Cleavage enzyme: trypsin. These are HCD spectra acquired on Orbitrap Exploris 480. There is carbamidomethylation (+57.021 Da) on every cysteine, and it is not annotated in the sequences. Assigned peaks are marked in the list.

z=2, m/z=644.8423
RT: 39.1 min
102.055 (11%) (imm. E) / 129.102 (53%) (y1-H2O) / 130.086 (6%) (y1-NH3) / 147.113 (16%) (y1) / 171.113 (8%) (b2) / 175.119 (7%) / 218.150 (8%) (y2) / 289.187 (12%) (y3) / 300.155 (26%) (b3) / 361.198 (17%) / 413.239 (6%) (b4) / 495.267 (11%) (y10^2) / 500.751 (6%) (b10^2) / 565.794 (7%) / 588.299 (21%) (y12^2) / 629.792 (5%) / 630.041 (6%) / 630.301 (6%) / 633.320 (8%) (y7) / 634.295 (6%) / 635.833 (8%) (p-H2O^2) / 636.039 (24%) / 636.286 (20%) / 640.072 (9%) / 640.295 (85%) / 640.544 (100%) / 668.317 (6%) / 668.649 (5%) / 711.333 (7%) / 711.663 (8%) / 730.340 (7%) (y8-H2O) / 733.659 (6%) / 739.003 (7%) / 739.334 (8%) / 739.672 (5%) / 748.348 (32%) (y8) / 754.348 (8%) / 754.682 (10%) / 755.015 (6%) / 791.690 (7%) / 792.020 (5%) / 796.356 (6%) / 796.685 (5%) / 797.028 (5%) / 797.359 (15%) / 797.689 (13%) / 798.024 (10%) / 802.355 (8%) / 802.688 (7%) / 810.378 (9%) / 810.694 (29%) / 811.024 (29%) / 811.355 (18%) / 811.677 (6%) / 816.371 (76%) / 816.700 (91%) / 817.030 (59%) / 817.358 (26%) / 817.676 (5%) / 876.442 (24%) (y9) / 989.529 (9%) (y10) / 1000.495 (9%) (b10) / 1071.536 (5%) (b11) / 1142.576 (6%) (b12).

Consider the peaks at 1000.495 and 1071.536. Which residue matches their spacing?
The residue mass of alanine (A) is 71.037, which matches the gap of 71.041.

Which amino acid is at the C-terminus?
K = lysine.

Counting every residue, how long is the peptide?
Number of residues: 13.

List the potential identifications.
LGELKDSAADAAK 0.99

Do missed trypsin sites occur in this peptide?
The number of missed sites is 1: after K5.